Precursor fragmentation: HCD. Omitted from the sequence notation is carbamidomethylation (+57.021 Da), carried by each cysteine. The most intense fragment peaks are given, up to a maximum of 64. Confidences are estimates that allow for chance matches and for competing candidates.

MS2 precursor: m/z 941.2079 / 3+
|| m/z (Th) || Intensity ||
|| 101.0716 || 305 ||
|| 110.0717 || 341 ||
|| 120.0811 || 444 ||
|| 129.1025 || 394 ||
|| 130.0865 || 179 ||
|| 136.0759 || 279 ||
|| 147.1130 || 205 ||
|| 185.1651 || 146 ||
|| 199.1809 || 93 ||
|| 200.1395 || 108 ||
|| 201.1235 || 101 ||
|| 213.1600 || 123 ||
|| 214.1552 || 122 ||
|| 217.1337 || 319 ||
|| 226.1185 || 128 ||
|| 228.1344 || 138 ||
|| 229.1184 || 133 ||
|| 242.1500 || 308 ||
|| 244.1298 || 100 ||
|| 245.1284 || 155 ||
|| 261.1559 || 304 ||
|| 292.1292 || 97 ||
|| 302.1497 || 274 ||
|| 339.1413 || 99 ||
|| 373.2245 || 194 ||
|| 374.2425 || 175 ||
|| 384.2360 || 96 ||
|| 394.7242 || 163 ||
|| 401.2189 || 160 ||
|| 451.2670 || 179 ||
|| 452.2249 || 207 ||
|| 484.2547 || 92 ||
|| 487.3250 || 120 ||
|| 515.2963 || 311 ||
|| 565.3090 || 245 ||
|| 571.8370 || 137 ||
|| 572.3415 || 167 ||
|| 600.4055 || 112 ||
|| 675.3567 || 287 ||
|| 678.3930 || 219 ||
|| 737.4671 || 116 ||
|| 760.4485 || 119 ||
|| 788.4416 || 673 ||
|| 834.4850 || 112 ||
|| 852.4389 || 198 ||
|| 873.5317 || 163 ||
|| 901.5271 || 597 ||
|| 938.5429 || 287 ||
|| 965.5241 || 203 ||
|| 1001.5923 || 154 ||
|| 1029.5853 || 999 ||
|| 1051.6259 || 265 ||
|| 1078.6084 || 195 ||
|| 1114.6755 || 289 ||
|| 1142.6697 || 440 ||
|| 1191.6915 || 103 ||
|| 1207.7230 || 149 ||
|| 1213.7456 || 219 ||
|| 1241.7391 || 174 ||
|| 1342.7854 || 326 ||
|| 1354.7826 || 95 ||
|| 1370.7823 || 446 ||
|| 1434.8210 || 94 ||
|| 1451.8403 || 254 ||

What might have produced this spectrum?
NLRYQLLQLVEPFGVISNHLILNK
Reliability: high, 99%
Next best: none found

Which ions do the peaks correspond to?
101.07 -> imm(Q), 110.07 -> imm(H), 120.08 -> imm(F), 129.10 -> y1-H2O, 130.09 -> y1-NH3, 136.08 -> imm(Y), 147.11 -> y1, 185.17 -> int. LV-CO, 200.14 -> a2, 201.12 -> int. IS, 213.16 -> int. LV, 214.16 -> int. QL-CO, 217.13 -> int. PF-CO, 228.13 -> b2, 229.12 -> int. VE, 242.15 -> int. QL, 244.13 -> y2-NH3, 245.13 -> int. PF, 261.16 -> y2, 292.13 -> int. YQ, 302.15 -> int. PFG, 339.14 -> int. SNH, 374.24 -> y3, 384.24 -> b3, 394.72 -> b6++, 401.22 -> int. PFGV, 451.27 -> b7++, 452.22 -> int. ISNH, 487.33 -> y4, 515.30 -> b8++, 571.84 -> b9++, 572.34 -> b9++ isotope, 600.41 -> y5, 675.36 -> b5, 737.47 -> y6, 760.45 -> a6, 788.44 -> b6, 834.49 -> y7-NH3, 873.53 -> a7, 901.53 -> b7, 938.54 -> y8, 1001.59 -> a8, 1029.59 -> b8, 1051.63 -> y9, 1114.68 -> a9, 1142.67 -> b9, 1207.72 -> y11, 1213.75 -> a10, 1241.74 -> b10, 1342.79 -> a11, 1354.78 -> y12, 1370.78 -> b11, 1434.82 -> y13-NH3, 1451.84 -> y13

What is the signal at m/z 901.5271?
The peak at m/z 901.5271 is assigned to b7, which represents the first 7 residues (NLRYQLL), charge 1+.